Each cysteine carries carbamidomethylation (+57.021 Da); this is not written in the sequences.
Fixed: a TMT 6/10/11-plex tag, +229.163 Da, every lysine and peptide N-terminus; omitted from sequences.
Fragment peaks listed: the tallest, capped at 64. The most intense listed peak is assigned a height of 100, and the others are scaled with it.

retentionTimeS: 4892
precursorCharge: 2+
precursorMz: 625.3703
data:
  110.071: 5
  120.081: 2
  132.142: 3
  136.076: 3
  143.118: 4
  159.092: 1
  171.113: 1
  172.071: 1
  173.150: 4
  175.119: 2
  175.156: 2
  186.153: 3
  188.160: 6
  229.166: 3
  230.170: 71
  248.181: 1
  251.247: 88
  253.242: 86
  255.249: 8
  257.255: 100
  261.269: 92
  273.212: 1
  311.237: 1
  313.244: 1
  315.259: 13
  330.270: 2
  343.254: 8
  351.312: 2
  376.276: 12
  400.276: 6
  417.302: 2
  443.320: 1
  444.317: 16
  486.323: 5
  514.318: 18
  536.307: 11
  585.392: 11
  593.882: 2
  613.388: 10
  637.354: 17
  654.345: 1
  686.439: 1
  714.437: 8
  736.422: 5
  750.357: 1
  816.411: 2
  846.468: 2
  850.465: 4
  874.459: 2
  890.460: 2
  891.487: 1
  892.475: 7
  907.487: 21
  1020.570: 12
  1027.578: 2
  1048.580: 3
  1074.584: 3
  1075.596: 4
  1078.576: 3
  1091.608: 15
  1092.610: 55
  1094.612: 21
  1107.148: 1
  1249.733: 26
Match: LGNVTCK
How sure: 99%
PTMs: only the fixed ones
Chemical formula: C48[13C]8H98N12[15N]2O15S
Calculated mass: 1248.7266 Da
Mass error: -0.4 ppm
Share of listed intensity explained: 31%
Cleavages seen: 6 of 6
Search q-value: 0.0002
Source protein: Tyrosine--tRNA ligase (MGAL_10B057028, A0A8B6CQ86)
Protein's organism: Mytilus galloprovincialis
Observed mass: 1248.726 Da
Stretches of unproven order: none
Peak identities: y1+ at 376.276, y2+ at 536.307, y3+ at 637.354, y4+ at 736.422, y5+ at 850.465, y6+ at 907.487, b1+ at 343.254, b2+ at 400.276, b3+ at 514.318, b4+ at 613.388, b5+ at 714.437, b6+ at 874.459, y6-NH3+ at 890.460, a1+ at 315.259, a3+ at 486.323, a4+ at 585.392, a5+ at 686.439, a6+ at 846.468, precursor+ at 1249.733, whole tag at 230.170

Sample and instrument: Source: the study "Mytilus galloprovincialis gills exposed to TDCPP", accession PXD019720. Sample species: Mytilus galloprovincialis. Digestion of the proteins employed trypsin. Acquired on LTQ Orbitrap Elite.